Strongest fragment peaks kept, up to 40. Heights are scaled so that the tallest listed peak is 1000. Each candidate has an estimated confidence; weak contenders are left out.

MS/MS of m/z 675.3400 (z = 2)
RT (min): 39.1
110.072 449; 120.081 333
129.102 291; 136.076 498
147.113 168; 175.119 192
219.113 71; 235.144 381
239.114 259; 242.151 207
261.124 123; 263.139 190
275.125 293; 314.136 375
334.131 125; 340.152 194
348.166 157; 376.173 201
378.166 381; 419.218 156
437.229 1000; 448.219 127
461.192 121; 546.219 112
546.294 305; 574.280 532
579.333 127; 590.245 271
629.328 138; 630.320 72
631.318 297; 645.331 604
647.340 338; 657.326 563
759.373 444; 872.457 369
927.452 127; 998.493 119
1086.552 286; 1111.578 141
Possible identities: {"YVDVLNPSGTQR isolated at M+1": "90%"}
PTMs: none; Theoretical neutral mass: 1347.6783 Da; Cleavages seen: 6 of 11; Species: Homo sapiens; Measured neutral mass: 1348.665 Da (M+1 peak); Residues the ladder does not order: Y1-V2, P7-Q11
Fragment assignments: 175.119 is y1; 645.331 is y6; 759.373 is y7; 872.457 is y8; 1086.552 is y10; 263.139 is b2; 378.166 is b3; 927.452 is b9-H2O; 235.144 is a2; 136.076 is Y immonium

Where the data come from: The biological source of the sample is Homo sapiens. The digest was prepared with trypsin. The technique used to fragment the peptides was HCD.